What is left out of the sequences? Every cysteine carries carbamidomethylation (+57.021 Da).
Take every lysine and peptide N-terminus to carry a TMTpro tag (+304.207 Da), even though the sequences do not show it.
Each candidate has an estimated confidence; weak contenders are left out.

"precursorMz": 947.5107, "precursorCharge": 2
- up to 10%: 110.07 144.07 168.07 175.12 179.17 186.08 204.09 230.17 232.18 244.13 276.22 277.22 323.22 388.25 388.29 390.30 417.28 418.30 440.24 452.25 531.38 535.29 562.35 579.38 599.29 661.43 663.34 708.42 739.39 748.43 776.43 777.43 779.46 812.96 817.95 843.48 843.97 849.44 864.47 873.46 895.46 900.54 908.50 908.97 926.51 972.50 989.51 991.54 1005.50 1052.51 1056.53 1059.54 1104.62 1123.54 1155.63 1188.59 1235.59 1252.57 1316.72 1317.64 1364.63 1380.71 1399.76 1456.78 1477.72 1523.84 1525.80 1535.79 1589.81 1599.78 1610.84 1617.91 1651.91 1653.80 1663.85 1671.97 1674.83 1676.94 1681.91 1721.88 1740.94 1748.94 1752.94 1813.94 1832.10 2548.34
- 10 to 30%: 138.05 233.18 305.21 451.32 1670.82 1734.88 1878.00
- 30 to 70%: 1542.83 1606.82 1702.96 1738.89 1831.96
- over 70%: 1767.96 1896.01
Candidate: LLETEHQLGEAHGR
Conf.: 90%
Mods: only the fixed ones
Molecular formula: C75[13C]7H133N23[15N]2O26
Precursor mass error: +2.1 ppm
Backbone bonds with an ion: 5 of 13
Protein: Early endosome antigen 1 (EEA1, A0A9F5MV58)
Position in protein: 486-499
Organism: Python bivittatus
Measured neutral mass: 1893.007 Da
Residues whose order the peaks leave open: E3-Q7, L8-E10, A11-G13
Peak labels:
m/z 110.07: immonium H
m/z 175.12: y1
m/z 305.21: whole tag
m/z 390.30: a1
m/z 418.30: b1
m/z 440.24: y4
m/z 531.38: b2
m/z 739.39: y7
m/z 1155.63: b7

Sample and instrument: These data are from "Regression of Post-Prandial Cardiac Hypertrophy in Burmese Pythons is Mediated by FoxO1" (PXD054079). The sample originates from Python bivittatus. Experimental condition: material: heart ventricle tissue; mixed: pooled feeding timepoints (TMT multiplex). The digestion used trypsin. Recorded on Q Exactive HF-X. The peak lists were processed by MaxQuant, which moves fragments of known charge to their 1+ m/z.